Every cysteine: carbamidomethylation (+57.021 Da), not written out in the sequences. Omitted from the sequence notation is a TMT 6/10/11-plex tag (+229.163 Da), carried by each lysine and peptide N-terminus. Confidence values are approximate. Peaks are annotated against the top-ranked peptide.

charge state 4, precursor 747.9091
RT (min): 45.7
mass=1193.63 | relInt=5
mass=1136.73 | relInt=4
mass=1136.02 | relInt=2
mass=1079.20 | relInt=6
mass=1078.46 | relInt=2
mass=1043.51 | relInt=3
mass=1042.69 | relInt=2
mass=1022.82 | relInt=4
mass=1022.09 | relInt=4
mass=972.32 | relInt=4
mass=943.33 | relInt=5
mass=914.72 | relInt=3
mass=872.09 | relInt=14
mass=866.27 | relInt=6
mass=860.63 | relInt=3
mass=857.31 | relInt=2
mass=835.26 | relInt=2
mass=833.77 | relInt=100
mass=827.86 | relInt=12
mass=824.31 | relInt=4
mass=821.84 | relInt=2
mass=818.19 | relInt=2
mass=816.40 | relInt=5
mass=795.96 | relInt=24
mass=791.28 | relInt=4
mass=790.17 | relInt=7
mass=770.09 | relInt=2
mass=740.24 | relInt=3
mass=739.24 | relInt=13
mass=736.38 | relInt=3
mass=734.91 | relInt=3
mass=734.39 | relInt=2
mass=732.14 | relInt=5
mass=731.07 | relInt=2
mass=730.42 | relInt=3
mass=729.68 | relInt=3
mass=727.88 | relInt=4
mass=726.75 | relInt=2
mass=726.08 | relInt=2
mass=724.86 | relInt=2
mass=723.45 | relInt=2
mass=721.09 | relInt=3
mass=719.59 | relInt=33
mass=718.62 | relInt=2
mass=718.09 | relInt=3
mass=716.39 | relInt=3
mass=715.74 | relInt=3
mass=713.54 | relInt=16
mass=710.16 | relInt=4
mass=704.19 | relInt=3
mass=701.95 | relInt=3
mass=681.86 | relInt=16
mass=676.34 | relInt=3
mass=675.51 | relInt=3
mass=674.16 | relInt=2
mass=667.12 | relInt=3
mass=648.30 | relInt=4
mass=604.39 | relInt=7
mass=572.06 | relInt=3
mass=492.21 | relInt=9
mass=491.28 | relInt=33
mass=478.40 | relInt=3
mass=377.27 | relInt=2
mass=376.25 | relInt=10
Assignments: 376.25 y1, 491.28 y2, 604.39 y3, 1022.09 b16(2+), 681.86 b16(3+), 719.59 b17(3+), 795.96 b19(3+), 872.09 b21(3+), 713.54 b17-H2O(3+), 827.86 b20-H2O(3+) or b20-NH3(3+), 833.77 b20(3+) or y5, 377.27 y1 M+1, 492.21 y2 M+1
Peptide call: RKPDLENVSSEGGGGTLDNLDK (very strong)
Chemical formula: C118[13C]12H217N32[15N]3O44; Theoretical neutral mass: 2987.6132 Da; Error: -2.0 ppm; Explained intensity: 61%; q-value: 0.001; Protein: Telomere-associated protein RIF1 (Rif1, Q6PR54); Organism: Mus musculus

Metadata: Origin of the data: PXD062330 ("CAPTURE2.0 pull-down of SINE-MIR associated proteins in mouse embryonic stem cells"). Sample organism: Mus musculus. Sample details: strain: embryonic stem cells; material: cells; extract: CAPTURE2.0 biotin pull-down (biotinylated dCas9 with MIR-targeting sgRNAs). Digested with trypsin. Instrument and fragmentation method: Orbitrap Eclipse, CID. Fragment tolerance: 0.5 m/z.